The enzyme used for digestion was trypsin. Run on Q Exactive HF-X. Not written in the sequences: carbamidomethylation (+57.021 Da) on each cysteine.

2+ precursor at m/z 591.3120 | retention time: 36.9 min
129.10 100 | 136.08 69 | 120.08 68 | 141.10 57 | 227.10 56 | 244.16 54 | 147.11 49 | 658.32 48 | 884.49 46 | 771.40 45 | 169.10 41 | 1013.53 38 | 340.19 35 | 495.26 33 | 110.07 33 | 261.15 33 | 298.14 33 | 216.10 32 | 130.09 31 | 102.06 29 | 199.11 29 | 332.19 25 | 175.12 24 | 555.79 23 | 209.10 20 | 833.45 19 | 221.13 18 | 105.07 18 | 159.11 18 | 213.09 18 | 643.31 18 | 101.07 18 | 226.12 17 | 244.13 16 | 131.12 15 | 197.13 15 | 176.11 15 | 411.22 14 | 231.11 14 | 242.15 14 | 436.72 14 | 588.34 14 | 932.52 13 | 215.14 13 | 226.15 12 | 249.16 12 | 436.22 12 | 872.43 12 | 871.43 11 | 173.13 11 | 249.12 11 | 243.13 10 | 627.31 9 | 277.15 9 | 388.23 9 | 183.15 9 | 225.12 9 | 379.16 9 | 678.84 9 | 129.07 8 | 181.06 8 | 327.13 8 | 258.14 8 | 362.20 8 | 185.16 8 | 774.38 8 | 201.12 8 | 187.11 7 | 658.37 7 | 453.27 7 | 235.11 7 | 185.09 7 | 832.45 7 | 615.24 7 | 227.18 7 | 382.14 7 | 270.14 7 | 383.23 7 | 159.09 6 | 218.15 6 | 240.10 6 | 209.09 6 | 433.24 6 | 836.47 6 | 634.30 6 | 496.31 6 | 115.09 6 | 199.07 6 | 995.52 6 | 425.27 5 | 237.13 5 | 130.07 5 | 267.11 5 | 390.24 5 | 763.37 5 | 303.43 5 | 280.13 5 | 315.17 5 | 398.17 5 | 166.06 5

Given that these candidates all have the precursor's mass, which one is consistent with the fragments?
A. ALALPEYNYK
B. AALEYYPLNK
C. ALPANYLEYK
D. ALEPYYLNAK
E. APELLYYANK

Candidate E.

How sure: almost certain
Fragment matches:
102.06 imm(E)
129.10 y1-H2O+
130.09 y1-NH3+
136.08 imm(Y)
141.10 a2+
147.11 y1+
169.10 b2+
244.13 y2-NH3+
261.15 y2+
270.14 a3+
280.13 b3-H2O+
298.14 b3+
315.17 y3-NH3+
332.19 y3+
340.19 int PEL
390.24 int LLY
398.17 int YYA
411.22 b4+
453.27 int PELL
495.26 y4+
555.79 y9++
658.32 y5+
771.40 y6+
884.49 y7+
995.52 y8-H2O+
1013.53 y8+